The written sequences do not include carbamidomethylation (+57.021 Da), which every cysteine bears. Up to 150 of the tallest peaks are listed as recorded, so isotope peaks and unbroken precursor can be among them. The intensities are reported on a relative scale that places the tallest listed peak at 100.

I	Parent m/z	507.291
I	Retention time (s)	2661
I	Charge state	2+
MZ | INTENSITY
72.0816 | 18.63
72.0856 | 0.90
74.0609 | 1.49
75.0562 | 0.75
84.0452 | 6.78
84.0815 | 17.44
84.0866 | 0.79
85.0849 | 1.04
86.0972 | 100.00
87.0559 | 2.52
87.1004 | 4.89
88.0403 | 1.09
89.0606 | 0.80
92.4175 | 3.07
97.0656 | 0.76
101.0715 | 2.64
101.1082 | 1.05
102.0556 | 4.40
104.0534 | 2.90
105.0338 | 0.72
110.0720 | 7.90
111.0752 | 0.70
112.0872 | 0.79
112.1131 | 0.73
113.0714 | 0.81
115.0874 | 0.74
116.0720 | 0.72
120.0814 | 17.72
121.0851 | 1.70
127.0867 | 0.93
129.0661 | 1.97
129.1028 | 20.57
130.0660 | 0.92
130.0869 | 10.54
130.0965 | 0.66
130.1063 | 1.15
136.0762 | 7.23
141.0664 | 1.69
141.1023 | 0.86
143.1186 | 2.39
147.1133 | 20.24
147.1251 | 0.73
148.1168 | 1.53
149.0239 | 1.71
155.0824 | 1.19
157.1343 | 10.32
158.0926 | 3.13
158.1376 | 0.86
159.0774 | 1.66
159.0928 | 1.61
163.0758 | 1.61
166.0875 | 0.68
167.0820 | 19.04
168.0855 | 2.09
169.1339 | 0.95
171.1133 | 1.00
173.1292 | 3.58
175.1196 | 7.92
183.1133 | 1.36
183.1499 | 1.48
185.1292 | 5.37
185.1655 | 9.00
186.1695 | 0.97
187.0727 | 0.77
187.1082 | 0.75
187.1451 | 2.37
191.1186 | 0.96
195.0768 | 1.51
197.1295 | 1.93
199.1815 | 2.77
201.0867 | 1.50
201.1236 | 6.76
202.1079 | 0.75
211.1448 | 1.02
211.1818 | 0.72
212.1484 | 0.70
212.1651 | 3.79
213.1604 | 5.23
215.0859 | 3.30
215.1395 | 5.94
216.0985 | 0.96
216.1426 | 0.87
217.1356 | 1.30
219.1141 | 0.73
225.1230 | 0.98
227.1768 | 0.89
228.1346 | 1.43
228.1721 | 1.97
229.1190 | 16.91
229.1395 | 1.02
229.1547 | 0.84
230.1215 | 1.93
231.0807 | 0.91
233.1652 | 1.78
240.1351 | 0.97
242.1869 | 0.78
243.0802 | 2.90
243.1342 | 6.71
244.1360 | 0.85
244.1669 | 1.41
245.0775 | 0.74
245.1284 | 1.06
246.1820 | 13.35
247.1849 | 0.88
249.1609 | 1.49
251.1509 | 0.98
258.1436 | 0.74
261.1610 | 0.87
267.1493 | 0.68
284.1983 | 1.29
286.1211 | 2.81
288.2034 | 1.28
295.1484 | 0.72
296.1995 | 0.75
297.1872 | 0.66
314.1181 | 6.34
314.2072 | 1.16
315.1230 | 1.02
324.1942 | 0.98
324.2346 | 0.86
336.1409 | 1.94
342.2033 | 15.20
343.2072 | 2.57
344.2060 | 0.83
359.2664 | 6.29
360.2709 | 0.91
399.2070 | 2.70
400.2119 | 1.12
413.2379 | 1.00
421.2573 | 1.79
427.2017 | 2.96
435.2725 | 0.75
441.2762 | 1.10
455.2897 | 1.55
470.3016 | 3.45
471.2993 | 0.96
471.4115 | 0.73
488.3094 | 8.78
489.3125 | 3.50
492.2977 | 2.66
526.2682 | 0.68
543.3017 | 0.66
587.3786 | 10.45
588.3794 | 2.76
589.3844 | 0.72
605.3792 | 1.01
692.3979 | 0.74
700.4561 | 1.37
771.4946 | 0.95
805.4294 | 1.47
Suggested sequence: [Gln->pyro-Glu]-QMALVELVK
Conf.: 99%
Next best: -
Molecular formula: C46H80N10O13S; Monoisotopic mass: 1012.5627 Da; Intensity explained: 69%; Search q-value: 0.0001; Source protein: Albumin (ALB, Q6WDN9); Residues whose order the peaks leave open: Q1-M2
Fragment matches:
  86.0972 immonium L/I
  129.1028 y1-H2O
  147.1133 y1
  72.0816 immonium V
  84.0815 immonium K-NH3
  229.1190 int(VE)
  342.2033 int(LVE)
  246.1820 y2
  130.0869 y1-NH3
  587.3786 y5
  157.1343 int(AL-CO)
  185.1655 int(LV-CO)
  488.3094 y4
  84.0452 a1
  201.1236 int(VE-CO)
  243.1342 int(EL)
  314.1181 b3
  359.2664 y3
  215.1395 int(EL-CO)
  185.1292 int(AL)
  213.1604 int(LV)
  87.1004 immonium L/I iso1
  102.0556 immonium E
  489.3125 y4 iso1
  470.3016 y4-H2O
  215.0859 a2
  427.2017 b4
  243.0802 b2
  104.0534 immonium M
  286.1211 a3
  588.3794 y5 iso1
  399.2070 a4
  101.0715 immonium Q
  343.2072 int(LVE) iso1
  228.1721 y2-H2O
  230.1215 int(VE) iso1
  455.2897 int(LVEL)
  148.1168 y1 iso1
  700.4561 y6
  284.1983 int(ALV)
  400.2119 a4 iso1
  101.1082 immonium K
  85.0849 immonium K-NH3 iso1
  315.1230 b3 iso1
  413.2379 int(ALVE)
  225.1230 int(EL-H2O)
  324.1942 int(LVE-H2O)
  186.1695 int(LV-CO) iso1
  771.4946 y7
  360.2709 y3 iso1
  247.1849 y2 iso1
  216.1426 int(EL-CO) iso1
  158.1376 int(AL-CO) iso1
  244.1360 int(EL) iso1
  229.1547 y2-NH3
  589.3844 y5 iso2
  526.2682 b5

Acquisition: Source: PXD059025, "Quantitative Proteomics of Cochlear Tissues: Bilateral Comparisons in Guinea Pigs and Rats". Species listed for the study: Rattus norvegicus and Cavia porcellus. Sample details: run type: fraction series; material: cochlea (whole tissue); health: healthy; extract: SDS-PAGE in-gel trypsin digest; fraction: gel slice 4. For digestion, trypsin was used. The measurements used Q Exactive as the mass spectrometer and HCD for fragmentation.